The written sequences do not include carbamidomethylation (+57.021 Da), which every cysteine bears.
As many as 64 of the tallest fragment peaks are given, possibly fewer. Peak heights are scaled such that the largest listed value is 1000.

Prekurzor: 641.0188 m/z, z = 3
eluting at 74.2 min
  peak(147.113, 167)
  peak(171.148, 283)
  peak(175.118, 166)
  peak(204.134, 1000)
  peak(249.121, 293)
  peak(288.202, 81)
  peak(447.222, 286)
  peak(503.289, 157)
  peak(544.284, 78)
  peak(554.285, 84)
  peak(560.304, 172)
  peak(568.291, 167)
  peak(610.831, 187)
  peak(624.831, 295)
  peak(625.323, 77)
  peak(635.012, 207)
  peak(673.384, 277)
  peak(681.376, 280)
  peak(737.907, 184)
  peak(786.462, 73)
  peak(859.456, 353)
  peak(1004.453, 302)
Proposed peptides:
1. RGHYALGKDHLLIGADGK [90%]
Modifications: none; Precursor error: +0.8 ppm; Intensity explained: 67%; Bonds covered: 6 of 17; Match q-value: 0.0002; Protein: NAD-binding protein (PP_1392, Q88N24); Species: Pseudomonas putida
Fragment annotation:
  peak(147.113, 167) <y1>
  peak(171.148, 283) <?>
  peak(175.118, 166) <?>
  peak(204.134, 1000) <y2>
  peak(249.121, 293) <?>
  peak(288.202, 81) <?>
  peak(447.222, 286) <y5>
  peak(503.289, 157) <?>
  peak(544.284, 78) <?>
  peak(554.285, 84) <?>
  peak(560.304, 172) <y6>
  peak(568.291, 167) <b10^2>
  peak(610.831, 187) <?>
  peak(624.831, 295) <b11^2>
  peak(625.323, 77) <?>
  peak(635.012, 207) <precursor-18^3>
  peak(673.384, 277) <y7>
  peak(681.376, 280) <b12^2>
  peak(737.907, 184) <b13^2>
  peak(786.462, 73) <y8>
  peak(859.456, 353) <b16^2>
  peak(1004.453, 302) <?>

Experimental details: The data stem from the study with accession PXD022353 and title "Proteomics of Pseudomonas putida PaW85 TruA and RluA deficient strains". The sample was sourced from Pseudomonas putida KT2440. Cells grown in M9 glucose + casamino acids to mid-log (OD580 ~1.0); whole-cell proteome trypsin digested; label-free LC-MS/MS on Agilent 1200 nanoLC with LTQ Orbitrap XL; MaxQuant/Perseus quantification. Recorded for this sample: strain: PaW85 (KT2440 isogenic); material: whole cells; genotype: wild type; medium: M9 glucose + casamino acids; time: mid-log phase. Digestion of the proteins employed trypsin. Run on LTQ Orbitrap XL.